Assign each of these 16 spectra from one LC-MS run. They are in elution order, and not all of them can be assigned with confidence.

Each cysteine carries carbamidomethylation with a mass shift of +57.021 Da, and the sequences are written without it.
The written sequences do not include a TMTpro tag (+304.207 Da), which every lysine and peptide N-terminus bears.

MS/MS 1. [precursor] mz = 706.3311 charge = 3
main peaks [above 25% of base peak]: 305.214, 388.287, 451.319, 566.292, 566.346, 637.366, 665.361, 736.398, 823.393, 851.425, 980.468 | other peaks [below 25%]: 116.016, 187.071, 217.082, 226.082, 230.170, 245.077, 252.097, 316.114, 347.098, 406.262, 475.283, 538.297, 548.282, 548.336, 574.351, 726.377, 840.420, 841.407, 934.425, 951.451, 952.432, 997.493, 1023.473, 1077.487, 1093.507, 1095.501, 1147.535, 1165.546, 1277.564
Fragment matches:
451.319	y1
566.346	y2
726.377	y3
823.393	y4
952.432	y5
1023.473	y6
406.262	b1
566.292	b2
665.361	b3
736.398	b4
851.425	b5
980.468	b6
1165.546	b8
548.336	y2-H2O
934.425	y5-H2O
548.282	b2-H2O
1077.487	b7-NH3
1147.535	b8-H2O
1277.564	b9-NH3
538.297	a2
637.366	a3
187.071	internal-AD
217.082	internal-DE-CO
245.077	internal-DE
316.114	internal-ADE
305.214	whole tag
Best candidate: TCVADENAEN[Ammonia-loss]CDK, 0.40; else TCVADEN[Ammonia-loss]AENCDK, 0.05
Positional isomers that this scan does not fully resolve.
Precursor neutral mass: 2115.971 Da

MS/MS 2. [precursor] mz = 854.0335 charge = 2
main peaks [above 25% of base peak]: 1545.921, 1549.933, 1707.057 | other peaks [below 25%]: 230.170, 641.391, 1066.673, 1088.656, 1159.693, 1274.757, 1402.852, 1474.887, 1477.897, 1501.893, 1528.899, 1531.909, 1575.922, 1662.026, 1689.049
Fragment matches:
1088.656	b4
1159.693	b5
1707.057	parent
Best candidate: TKVEAPK with a sodium ion in place of a proton (+21.982 Da) (unlocalised), 0.40
Precursor neutral mass: 1706.052 Da

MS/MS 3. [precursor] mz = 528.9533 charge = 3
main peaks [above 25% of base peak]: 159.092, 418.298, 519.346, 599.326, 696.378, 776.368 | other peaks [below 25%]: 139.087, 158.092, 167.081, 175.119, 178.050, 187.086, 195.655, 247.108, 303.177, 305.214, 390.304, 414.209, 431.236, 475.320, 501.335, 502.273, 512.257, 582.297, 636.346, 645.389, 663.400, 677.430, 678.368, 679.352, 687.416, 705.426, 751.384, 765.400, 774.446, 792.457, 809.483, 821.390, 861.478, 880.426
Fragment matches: none
Best candidate: unknown
Precursor neutral mass: 1583.838 Da

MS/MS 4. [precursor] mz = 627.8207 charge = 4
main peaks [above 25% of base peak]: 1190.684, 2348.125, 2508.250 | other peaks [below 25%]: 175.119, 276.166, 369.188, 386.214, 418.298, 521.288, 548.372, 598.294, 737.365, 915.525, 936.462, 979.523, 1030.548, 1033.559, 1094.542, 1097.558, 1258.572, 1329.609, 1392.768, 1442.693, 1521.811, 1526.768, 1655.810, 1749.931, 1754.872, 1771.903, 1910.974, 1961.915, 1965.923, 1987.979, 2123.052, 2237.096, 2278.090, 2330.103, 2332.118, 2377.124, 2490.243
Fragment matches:
175.119	y1
386.214	y3
598.294	y5
1392.768	y13
1521.811	y14
1771.903	y16
1987.979	y18
521.288	b2
737.365	b4
1258.572	b9
1329.609	b10
1442.693	b11
1754.872	b14
1910.974	b15
2123.052	b17
2237.096	b18
369.188	y3-NH3
936.462	y8-NH3
1655.810	y15-NH3
2508.250	parent
Best candidate: SESEVEEAAAIIAQRPDNPR with a sodium ion in place of a proton (+21.982 Da) (unlocalised), 0.90
Precursor neutral mass: 2507.254 Da

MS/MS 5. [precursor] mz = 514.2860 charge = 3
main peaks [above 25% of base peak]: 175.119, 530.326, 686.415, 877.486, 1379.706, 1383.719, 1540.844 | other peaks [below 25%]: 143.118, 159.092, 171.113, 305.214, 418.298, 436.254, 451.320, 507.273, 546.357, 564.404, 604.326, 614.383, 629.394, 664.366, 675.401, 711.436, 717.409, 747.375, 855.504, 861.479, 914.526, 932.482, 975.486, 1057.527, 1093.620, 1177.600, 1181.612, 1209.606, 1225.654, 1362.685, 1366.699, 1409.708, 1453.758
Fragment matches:
175.119	y1
855.504	y8
436.254	b1
1057.527	b7
975.486	y9-NH3
1540.844	parent
305.214	whole tag
Best candidate: MIDLSGNPVLR with a sodium ion in place of a proton (+21.982 Da); the site is not settled, 0.40; else ALGEYLERER with an M+1 precursor, 0.10
Different peptides fit this precursor.
Precursor neutral mass: 1539.836 Da

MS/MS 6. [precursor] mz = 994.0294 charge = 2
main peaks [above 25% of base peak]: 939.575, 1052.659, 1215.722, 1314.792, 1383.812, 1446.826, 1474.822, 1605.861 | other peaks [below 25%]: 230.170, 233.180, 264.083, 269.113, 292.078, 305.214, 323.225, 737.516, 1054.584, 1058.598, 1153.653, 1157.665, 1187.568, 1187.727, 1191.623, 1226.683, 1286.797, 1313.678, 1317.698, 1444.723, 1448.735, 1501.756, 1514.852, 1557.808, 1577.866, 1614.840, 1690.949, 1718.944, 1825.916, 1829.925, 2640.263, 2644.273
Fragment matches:
269.113	y2
737.516	b1
939.575	b3
1052.659	b4
1215.722	b5
1314.792	b6
1474.822	b7
1605.861	b8
1718.944	b9
1187.727	a5
1286.797	a6
1446.826	a7
1577.866	a8
1690.949	a9
264.083	internal-CM-CO
292.078	internal-CM
305.214	whole tag
Best candidate: KSDIYVCMISY, 0.99
Calculated monoisotopic mass: 1986.0452 Da | Precursor neutral mass: 1986.044 Da

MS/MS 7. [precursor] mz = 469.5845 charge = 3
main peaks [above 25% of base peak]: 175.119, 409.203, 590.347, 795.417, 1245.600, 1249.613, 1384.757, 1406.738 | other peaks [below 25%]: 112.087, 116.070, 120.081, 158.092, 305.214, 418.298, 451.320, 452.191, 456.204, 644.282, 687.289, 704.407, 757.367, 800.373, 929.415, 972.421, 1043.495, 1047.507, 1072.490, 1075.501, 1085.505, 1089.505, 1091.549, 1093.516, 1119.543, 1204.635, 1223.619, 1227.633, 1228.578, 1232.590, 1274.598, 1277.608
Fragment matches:
175.119	y1
795.417	y6
418.298	b1
1119.543	b7
158.092	y1-NH3
972.421	y8-NH3
1091.549	a7
1406.738	parent
112.087	imm. R-NH3
120.081	imm. F
305.214	whole tag
Best candidate: LGDICFSLR and a sodium ion in place of a proton (+21.982 Da), position not fixed by the fragments, 0.90
Precursor neutral mass: 1405.732 Da

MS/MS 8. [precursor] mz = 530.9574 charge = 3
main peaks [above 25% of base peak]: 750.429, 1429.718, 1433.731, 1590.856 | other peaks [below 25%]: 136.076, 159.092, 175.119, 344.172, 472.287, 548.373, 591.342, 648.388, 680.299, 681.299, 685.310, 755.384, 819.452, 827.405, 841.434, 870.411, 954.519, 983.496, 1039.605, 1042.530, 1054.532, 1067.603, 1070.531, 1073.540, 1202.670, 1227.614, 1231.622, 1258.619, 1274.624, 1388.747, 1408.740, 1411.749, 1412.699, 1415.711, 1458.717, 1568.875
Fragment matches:
175.119	y1
750.429	y5
591.342	b3
841.434	b5
954.519	b6
1067.603	b7
344.172	y2-NH3
870.411	y6-NH3
983.496	y7-NH3
1054.532	y8-NH3
1039.605	a7
1590.856	parent
136.076	imm. Y
159.092	imm. W
Best candidate: SQAIDLLYWR + a sodium ion in place of a proton (+21.982 Da) (site open), 0.90
Precursor neutral mass: 1589.850 Da

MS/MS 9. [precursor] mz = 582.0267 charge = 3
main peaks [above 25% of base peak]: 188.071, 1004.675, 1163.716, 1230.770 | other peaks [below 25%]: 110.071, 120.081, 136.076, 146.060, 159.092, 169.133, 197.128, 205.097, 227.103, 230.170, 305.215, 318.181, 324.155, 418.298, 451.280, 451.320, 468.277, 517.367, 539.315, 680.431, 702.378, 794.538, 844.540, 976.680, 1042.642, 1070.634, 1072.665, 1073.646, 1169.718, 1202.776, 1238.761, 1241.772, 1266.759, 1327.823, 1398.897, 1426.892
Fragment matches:
205.097	y1
318.181	y2
794.538	b2
1004.675	b4
1230.770	b6
1327.823	b7
1426.892	b8
976.680	a4
1202.776	a6
1398.897	a8
169.133	internal-PV-CO
197.128	internal-PV
227.103	internal-PE
324.155	internal-PEP
159.092	imm. W
305.215	whole tag
Best candidate: GKPLPEPVLW, 0.99
Calculated monoisotopic mass: 1743.0580 Da | Precursor neutral mass: 1743.058 Da

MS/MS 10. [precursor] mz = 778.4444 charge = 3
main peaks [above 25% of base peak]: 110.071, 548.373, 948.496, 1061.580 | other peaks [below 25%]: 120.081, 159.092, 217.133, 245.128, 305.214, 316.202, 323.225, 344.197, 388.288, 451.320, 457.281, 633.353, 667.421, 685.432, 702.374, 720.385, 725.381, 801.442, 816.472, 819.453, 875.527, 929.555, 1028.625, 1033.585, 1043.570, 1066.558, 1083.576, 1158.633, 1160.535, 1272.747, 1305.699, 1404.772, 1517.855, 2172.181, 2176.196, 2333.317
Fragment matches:
451.320	y1
548.373	y2
685.432	y3
816.472	y4
929.555	y5
1028.625	y6
1272.747	y8
633.353	b4
720.385	b5
819.453	b6
948.496	b7
1061.580	b8
1158.633	b9
1305.699	b10
1404.772	b11
1517.855	b12
667.421	y3-H2O
702.374	b5-H2O
801.442	b6-H2O
1043.570	b8-H2O
1033.585	a8
2333.317	parent
217.133	internal-PF-CO
245.128	internal-PF
344.197	internal-PFV
457.281	internal-LPFV
725.381	internal-PFVLMH
110.071	imm. H
120.081	imm. F
305.214	whole tag
Best candidate: GGDVSVELPFVLMHPK, 0.99
Calculated monoisotopic mass: 2332.3110 Da | Precursor neutral mass: 2332.311 Da

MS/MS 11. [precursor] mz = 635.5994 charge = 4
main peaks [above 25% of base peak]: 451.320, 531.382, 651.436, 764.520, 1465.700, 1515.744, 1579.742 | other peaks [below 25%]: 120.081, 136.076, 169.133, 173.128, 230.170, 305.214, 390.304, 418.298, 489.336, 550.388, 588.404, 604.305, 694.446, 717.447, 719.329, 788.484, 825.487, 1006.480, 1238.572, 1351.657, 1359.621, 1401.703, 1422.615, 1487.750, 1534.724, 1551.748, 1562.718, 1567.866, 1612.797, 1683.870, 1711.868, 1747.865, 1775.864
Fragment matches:
451.320	y1
550.388	y2
651.436	y3
764.520	y4
1567.866	y11
418.298	b1
531.382	b2
694.446	b3
825.487	b4
1238.572	b7
1351.657	b8
1465.700	b9
1579.742	b10
1775.864	b12
1401.703	b9-CH4SO
1515.744	b10-CH4SO
1562.718	b10-NH3
1612.797	b11-CH4SO
1711.868	b12-CH4SO
390.304	a1
1551.748	a10
1747.865	a12
136.076	imm. Y
305.214	whole tag
Best candidate: ILYMM[Oxidation]DEINNPVLTVK + a sodium ion in place of a proton (+21.982 Da) (site open), 0.85
Precursor neutral mass: 2538.368 Da

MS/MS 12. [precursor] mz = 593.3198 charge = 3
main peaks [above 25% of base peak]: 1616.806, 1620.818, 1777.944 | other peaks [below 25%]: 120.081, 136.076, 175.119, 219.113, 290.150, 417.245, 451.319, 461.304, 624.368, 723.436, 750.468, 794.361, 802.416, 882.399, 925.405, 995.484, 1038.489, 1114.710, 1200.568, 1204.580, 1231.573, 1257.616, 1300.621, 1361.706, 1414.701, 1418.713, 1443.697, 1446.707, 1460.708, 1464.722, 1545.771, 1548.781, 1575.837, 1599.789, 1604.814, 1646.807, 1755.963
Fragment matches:
175.119	y1
417.245	y3
461.304	b2
624.368	b3
723.436	b4
1361.706	b10
794.361	y7-NH3
925.405	y8-NH3
1038.489	y9-NH3
1300.621	y11-NH3
1777.944	parent
136.076	imm. Y
Best candidate: GVYVLMSGLDLER and a sodium ion in place of a proton (+21.982 Da), position not fixed by the fragments, 0.40
Precursor neutral mass: 1776.938 Da

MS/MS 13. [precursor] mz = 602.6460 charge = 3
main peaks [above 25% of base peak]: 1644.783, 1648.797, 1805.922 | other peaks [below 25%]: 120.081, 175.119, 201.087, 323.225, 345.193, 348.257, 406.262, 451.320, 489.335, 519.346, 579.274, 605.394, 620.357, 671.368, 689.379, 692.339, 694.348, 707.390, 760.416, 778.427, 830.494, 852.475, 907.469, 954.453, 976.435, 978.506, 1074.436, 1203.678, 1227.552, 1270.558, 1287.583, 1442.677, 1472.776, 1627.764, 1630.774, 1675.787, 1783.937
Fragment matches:
175.119	y1
579.274	y4
954.453	y7
1287.583	y10
406.262	b1
519.346	b2
852.475	b5
1074.436	y8-NH3
1270.558	y10-NH3
1805.922	parent
120.081	imm. F
Best candidate: TLPVDFVECLMR plus a sodium ion in place of a proton (+21.982 Da), site not determined, 0.40
Precursor neutral mass: 1804.916 Da

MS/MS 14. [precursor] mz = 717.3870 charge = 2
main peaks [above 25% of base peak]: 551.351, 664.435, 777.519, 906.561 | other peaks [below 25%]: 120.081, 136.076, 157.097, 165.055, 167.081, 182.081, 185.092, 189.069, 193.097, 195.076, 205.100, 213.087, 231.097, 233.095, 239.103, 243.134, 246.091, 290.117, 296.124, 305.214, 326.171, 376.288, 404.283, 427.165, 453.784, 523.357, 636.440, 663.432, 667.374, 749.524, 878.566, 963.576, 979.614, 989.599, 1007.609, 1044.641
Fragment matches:
182.081	y1
239.103	y2
296.124	y3
427.165	y4
404.283	b1
551.351	b2
664.435	b3
777.519	b4
906.561	b5
1007.609	b6
989.599	b6-H2O
376.288	a1
523.357	a2
636.440	a3
749.524	a4
878.566	a5
979.614	a6
189.069	internal-MG
205.100	internal-TM-CO
213.087	internal-ET-H2O
231.097	internal-ET
233.095	internal-TM
243.134	internal-IE
246.091	internal-MGG
290.117	internal-TMG
120.081	imm. F
136.076	imm. Y
305.214	whole tag
Best candidate: VFIIETMGGY, 0.99
Calculated monoisotopic mass: 1432.7597 Da | Precursor neutral mass: 1432.759 Da

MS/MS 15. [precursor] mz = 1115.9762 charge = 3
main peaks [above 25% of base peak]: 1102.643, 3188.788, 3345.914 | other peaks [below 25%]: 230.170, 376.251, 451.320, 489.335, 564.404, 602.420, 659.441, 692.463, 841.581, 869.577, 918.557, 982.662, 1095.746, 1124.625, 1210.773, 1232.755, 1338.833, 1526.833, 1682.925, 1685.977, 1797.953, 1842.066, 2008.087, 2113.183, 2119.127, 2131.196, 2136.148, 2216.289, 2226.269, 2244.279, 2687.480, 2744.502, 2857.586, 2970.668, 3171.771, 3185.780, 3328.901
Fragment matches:
451.320	y1
564.404	y2
692.463	y3
918.557	y5
1102.643	y7
1797.953	y14
2008.087	y16
2136.148	y17
2687.480	y22
2744.502	y23
2857.586	y24
2970.668	y25
376.251	b1
489.335	b2
602.420	b3
659.441	b4
869.577	b6
982.662	b7
1095.746	b8
1210.773	b9
1338.833	b10
1685.977	b13
1842.066	b15
2131.196	b18
2244.279	b19
2119.127	y17-NH3
2113.183	b18-H2O
2226.269	b19-H2O
841.581	a6
2216.289	a19
3345.914	parent
Best candidate: AILGPILLDQPLDGVTTSLPSPEQLK with a sodium ion in place of a proton (+21.982 Da); the site is not settled, 0.90
Precursor neutral mass: 3344.907 Da

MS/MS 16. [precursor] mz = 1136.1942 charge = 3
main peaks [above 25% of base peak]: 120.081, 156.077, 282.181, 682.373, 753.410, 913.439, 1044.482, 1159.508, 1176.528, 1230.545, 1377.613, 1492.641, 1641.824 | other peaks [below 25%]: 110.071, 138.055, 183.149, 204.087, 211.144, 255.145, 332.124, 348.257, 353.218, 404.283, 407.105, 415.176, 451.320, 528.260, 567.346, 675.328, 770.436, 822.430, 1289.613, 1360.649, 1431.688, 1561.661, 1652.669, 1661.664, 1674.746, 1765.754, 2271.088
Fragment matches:
156.077	y1
255.145	y2
415.176	y3
528.260	y4
675.328	y5
1176.528	y9
1289.613	y10
1360.649	y11
1431.688	y12
1641.824	y14
404.283	b1
567.346	b2
682.373	b3
753.410	b4
913.439	b5
1044.482	b6
1159.508	b7
1230.545	b8
1377.613	b9
1492.641	b10
1652.669	b11
1765.754	b12
183.149	internal-LP-CO
211.144	internal-LP
282.181	internal-PLA
353.218	internal-PLAA
407.105	internal-CMD
110.071	imm. H
120.081	imm. F
Best candidate: VYDACMDAFDCLPLAALMNQQFLCVH, 0.99
Calculated monoisotopic mass: 3405.5649 Da | Precursor neutral mass: 3405.561 Da

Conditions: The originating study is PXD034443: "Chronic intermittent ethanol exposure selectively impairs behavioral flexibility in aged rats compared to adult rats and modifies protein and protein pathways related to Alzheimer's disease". The sample under study is from Rattus norvegicus. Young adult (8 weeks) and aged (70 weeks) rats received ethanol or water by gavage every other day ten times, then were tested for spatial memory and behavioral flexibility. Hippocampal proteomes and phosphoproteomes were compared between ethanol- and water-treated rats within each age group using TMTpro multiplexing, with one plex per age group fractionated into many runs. Conditions of this sample: material: hippocampus; time: aged (70 weeks old at start); tmt mix: ethanol gavage and water gavage rats; fraction: 11. Protease for the digest: trypsin. Mass spectrometer: Q Exactive HF.